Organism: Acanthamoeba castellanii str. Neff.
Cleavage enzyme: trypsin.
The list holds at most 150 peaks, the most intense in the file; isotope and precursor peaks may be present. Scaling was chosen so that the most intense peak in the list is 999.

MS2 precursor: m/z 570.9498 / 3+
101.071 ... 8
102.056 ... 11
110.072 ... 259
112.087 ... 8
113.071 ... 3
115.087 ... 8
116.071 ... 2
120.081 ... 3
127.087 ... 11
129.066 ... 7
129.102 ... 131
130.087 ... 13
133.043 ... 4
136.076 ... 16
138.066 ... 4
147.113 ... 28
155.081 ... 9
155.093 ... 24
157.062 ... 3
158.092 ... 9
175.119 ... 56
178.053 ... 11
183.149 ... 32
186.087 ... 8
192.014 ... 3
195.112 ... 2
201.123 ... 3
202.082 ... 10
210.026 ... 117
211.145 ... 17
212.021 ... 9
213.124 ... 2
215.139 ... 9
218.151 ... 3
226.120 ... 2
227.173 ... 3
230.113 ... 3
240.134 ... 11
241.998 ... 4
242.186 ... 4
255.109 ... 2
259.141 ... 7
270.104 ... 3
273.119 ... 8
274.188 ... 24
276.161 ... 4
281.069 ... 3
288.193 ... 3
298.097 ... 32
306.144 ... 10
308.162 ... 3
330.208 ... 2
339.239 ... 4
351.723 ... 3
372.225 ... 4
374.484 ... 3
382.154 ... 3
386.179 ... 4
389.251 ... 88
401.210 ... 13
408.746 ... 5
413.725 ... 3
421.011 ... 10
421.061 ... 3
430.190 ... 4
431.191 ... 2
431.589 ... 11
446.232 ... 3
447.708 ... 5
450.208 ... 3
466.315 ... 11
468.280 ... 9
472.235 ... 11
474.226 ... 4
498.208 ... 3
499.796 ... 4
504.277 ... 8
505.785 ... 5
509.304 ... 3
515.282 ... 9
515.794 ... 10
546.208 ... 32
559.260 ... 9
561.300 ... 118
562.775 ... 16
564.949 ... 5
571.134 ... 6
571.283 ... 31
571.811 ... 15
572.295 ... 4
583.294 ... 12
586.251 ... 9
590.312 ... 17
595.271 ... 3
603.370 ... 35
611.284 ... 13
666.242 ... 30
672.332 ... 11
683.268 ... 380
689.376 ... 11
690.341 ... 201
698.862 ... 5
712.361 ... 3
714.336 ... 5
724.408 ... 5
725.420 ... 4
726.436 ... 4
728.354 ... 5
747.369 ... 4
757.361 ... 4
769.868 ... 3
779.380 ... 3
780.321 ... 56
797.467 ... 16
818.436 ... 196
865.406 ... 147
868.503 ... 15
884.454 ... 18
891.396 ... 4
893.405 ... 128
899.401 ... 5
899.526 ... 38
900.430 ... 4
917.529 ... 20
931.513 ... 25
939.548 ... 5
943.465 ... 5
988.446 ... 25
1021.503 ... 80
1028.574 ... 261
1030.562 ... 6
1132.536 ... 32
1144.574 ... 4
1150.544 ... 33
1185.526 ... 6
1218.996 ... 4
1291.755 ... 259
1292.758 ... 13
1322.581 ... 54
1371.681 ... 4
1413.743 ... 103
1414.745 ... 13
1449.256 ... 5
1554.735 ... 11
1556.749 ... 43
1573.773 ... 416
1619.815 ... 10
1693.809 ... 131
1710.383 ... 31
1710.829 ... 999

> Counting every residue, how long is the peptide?
Its length is 14 residues.

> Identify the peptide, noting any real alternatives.
HC[+57.0215]NRDPLKEGDLTR [99%]

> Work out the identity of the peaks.
175.12	y1
389.25	y3
504.28	y4
561.30	y5
690.34	y6
818.44	y7
931.51	y8
1028.57	y9
1413.74	y12
1573.77	y13
298.10	b2
683.27	b5
780.32	b6
893.41	b7
1021.50	b8
1150.54	b9
1322.58	b11
158.09	y1-17
259.14	y2-17
372.23	y3-17
672.33	y6-18
401.21	y7-17^2
505.79	y9-18^2
698.86	y12-17^2
1556.75	y13-17
666.24	b5-17
382.15	b6-17^2
1132.54	b9-18
270.10	a2
865.41	a7
564.95	prec-18^3
1710.83	prec
183.15	int. PL-28
211.15	int. PL
215.14	int. LT
242.19	int. LK
339.24	int. PLK
386.18	int. NRD
430.19	int. KEGD
468.28	int. PLKE
546.21	int. C[+57.0215]NRD
102.06	imm E
110.07	imm H
112.09	imm R-17
133.04	imm C(cam)
431.19	int. KEGD isotope
1414.75	y12 isotope

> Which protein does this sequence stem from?
Fimbrin (ACA1_095080, L8GJG4), residues 212 to 225.

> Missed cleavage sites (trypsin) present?
The count is 2, after R4 and K8.